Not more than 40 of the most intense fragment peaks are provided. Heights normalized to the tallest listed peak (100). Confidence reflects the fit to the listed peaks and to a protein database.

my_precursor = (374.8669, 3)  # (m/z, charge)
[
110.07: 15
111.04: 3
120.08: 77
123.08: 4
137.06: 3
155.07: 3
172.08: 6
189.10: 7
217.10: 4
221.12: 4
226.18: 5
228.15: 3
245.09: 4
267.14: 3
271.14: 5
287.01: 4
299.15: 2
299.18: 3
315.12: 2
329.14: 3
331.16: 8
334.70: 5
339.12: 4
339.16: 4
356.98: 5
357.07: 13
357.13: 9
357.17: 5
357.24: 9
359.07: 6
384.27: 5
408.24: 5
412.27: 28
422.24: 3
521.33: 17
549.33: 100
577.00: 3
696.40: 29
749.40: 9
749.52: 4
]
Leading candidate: RAALHFFNF [confident, 99%]
Modifications: none
Chemical formula: C55H75N15O11
Backbone bonds with an ion: 6 of 8
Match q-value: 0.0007
Order taken from the database: R1-A2, N8-F9
Fragment assignments: 110.07 [H immonium] | 120.08 [F immonium] | 228.15 [b2] | 299.18 [b3] | 384.27 [a4] | 412.27 [b4] | 422.24 [b7(2+)] | 521.33 [a5] | 549.33 [b5] | 696.40 [b6]

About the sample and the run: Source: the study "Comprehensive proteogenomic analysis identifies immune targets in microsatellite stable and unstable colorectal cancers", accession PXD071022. The sample material stems from Homo sapiens. Conditions of this sample: material: primary tumor tissue (colon); clinical group: colorectal adenocarcinoma; extract: HLA class I peptides (W6/32 immunoprecipitation). Proteolytic digestion was not part of the sample preparation. Spectrometer: Orbitrap Ascend.